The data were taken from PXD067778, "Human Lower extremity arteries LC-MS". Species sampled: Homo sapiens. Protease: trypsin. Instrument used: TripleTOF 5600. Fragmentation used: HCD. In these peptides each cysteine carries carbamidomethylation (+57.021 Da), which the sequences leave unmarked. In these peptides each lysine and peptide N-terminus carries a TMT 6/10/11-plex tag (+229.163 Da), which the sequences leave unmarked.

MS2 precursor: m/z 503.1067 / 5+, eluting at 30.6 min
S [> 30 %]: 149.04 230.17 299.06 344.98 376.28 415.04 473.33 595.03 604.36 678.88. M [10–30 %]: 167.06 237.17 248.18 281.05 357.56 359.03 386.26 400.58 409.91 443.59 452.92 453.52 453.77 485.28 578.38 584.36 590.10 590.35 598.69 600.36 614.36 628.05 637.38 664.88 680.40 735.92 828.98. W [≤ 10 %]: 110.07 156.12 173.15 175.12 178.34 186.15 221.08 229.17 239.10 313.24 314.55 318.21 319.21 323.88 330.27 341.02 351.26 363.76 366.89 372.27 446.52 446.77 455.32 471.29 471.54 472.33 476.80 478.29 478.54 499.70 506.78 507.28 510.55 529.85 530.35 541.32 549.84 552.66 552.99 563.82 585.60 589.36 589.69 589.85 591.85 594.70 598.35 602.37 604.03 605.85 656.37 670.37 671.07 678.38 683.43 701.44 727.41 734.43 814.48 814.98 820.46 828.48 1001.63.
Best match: KRPEEEEPKVEPK
Chance of being right: 99%
PTMs: only the fixed ones | Chemical formula: C101[13C]16H195N23[15N]4O32 | Calculated monoisotopic mass: 2510.4880 Da | Share of listed intensity explained: 42% | Backbone bonds with an ion: 10 of 12 | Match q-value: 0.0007 | Protein: Titin (TTN, Q8WZ42) | Protein positions: 11882-11894 | Taxon: Homo sapiens | Measured neutral mass: 2510.497 Da | Stretches of unproven order: K1-R2, P3-E4
Fragment ions: 376.28 = y1, 473.33 = y2, 237.17 = y2^2+, 602.37 = y3, 701.44 = y4, 529.85 = y5^2+, 578.38 = y6^2+, 372.27 = b2^2+, 323.88 = b4^3+, 549.84 = b5^2+, 366.89 = b5^3+, 614.36 = b6^2+, 409.91 = b6^3+, 678.88 = b7^2+, 452.92 = b7^3+, 727.41 = b8^2+, 485.28 = b8^3+, 604.36 = b9^3+, 637.38 = b10^3+, 680.40 = b11^3+, 455.32 = y2-H2O, 584.36 = y3-H2O, 683.43 = y4-H2O, 363.76 = b2-NH3^2+, 476.80 = b4-NH3^2+, 541.32 = b5-NH3^2+, 605.85 = b6-NH3^2+, 670.37 = b7-NH3^2+, 499.70 = prec-NH3^5+, 230.17 = intact tag, 530.35 = y5^2+ isotope